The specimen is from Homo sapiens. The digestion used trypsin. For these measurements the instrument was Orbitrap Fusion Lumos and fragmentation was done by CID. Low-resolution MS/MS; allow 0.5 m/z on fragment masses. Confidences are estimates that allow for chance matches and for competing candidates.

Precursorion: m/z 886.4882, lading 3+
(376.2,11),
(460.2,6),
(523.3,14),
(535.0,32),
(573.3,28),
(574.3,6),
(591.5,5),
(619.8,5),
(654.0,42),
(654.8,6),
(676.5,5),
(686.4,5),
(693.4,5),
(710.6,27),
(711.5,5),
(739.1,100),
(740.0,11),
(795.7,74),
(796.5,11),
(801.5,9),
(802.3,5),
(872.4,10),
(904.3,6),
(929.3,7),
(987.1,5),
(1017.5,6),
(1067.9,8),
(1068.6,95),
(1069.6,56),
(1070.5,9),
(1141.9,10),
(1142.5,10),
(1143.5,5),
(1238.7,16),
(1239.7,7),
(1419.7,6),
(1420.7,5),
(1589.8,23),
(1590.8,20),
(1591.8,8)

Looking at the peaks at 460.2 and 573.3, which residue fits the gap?
The peaks are 113.1 apart, matching leucine or isoleucine (L/I) with residue mass 113.1.

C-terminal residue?
Lysine (K).

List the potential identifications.
(+229.16)-VMLPGQC(+57.02)QYLGLPVADYFK(+229.16) (confidence 0.99)

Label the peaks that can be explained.
y1 376.2, b2 460.2, y2 523.3, y7^2 535.0, b3 573.3, b3 isotope 574.3, y8^2 591.5, y9^2 619.8, b9^2 654.0, y10^2 676.5, y3 686.4, b10^2 710.6, b11^2 739.1, b12^2 795.7, y4 801.5, y4 isotope 802.3, y5 872.4, b17^2 1067.9, y7 1068.6, y7 isotope 1069.6, b18^2 1141.9, y9 1238.7, y9 isotope 1239.7, b10 1419.7, b10 isotope 1420.7, b12 1589.8, b12 isotope 1590.8

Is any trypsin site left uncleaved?
Zero.

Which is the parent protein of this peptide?
ERI1 exoribonuclease 3 (ERI3, O43414), residues 252 to 270.

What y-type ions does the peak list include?
y1, y2, y3, y4, y5, y7, y8, y9 and y10.

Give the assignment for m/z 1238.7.
Ion y9 is the peak at m/z 1238.7: the last 9 residues (GLPVADYFK), charge 1+.